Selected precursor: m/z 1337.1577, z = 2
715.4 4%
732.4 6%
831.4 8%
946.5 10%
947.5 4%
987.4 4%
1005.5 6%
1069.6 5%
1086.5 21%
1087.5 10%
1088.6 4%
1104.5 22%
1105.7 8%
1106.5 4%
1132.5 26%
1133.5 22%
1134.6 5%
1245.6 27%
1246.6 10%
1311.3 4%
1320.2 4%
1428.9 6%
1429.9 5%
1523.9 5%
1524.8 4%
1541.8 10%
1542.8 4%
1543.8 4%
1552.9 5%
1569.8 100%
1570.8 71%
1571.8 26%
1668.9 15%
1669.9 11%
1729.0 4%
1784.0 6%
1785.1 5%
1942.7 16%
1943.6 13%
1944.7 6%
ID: FLEDQVGTDVPQVIWDELNAQEK, 90%
Modified residues: none
Chemical formula: C119H181N29O41
Calculated monoisotopic mass: 2672.2970 Da
Precursor mass error: +1.4 ppm
Explained intensity: 80%
Backbone bonds with an ion: 8 of 22
Measured neutral mass: 2672.301 Da
Fragment annotation: b6-NH3 at 715.4, b6 at 732.4, y7 at 831.4, y8 at 946.5, y8 M+1 at 947.5, b9-H2O at 987.4, b9 at 1005.5, b10-H2O at 1086.5, b10 at 1104.5, b10 M+1 at 1105.7, y9 at 1132.5, y9 M+1 at 1133.5, y10 at 1245.6, y10 M+1 at 1246.6, b13 at 1428.9, b13 M+1 at 1429.9, b14-H2O at 1523.9, b14 at 1541.8, b14 M+1 at 1542.8, y13-NH3 at 1552.9, y13 at 1569.8, y13 M+1 at 1570.8, y14 at 1668.9, y14 M+1 at 1669.9, y15 at 1784.0, y15 M+1 at 1785.1

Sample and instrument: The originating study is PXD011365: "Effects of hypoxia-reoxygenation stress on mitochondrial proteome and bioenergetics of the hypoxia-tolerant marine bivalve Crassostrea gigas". Biological source: Magallana gigas. Recorded for this sample: material: gill mitochondria; extract: phosphoprotein-enriched mitochondrial proteins. Digestion was done with trypsin. Fragment m/z values are accurate only to about 0.5.